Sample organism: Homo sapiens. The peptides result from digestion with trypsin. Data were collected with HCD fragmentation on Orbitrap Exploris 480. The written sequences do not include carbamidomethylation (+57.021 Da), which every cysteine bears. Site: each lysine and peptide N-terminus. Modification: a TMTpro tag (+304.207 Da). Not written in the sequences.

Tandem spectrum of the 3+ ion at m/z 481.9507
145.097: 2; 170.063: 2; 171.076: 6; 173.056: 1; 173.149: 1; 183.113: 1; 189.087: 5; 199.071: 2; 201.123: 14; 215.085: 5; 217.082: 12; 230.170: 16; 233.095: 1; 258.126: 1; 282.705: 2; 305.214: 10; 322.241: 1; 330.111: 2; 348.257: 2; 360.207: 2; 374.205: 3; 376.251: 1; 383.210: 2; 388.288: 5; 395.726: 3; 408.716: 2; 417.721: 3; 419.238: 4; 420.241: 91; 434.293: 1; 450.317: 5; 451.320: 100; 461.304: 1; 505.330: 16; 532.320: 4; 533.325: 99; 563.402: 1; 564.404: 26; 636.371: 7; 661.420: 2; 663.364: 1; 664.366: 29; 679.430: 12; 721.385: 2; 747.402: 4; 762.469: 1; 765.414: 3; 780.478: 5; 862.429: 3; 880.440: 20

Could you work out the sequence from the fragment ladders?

Precursor record: m/z 481.9507 | charge 3+ | neutral mass 1442.830 Da.

y ladder as read from the C-terminus, with water plus a proton (19.018) as the base:
y1 451.320: +432.302 = K(+304.21)
y2 564.404: +113.084 = L/I
y3 679.430: +115.026 = D
y4 780.478: +101.048 = T
What remains between the final y ion and the whole peptide (MH+)? 663.36 = a gap (residues unknown)

With a proton (1.007) as the starting point, the b ladder from the N-terminus reads:
b1 420.241: +419.234 = D with the terminal +304.21
b2 533.325: +113.084 = L/I
b3 664.366: +131.041 = M
b4 765.414: +101.048 = T
b5 880.440: +115.026 = D
Remaining mass between the last b ion and MH+ - H2O: 545.39 = a gap that may be K(+304.21) + L/I (this step gives no order)

For the matched peptide, DLMTDLK, the calculated mass is 1442.830 Da. Telling L from I takes more than these masses.

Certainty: very high
Ion assignments:
y1: 451.32
y2: 564.40
y2(2+): 282.71
y3: 679.43
y4: 780.48
b1: 420.24
b2: 533.33
b3: 664.37
b4: 765.41
b5: 880.44
y1-NH3: 434.29
y3-H2O: 661.42
y4-H2O: 762.47
b4-H2O: 747.40
b5-H2O: 862.43
a2: 505.33
a3: 636.37
TD-CO internal: 189.09
TD-H2O internal: 199.07
MT-H2O internal: 215.09
TD internal: 217.08
MT internal: 233.10
cleaved tag: 305.21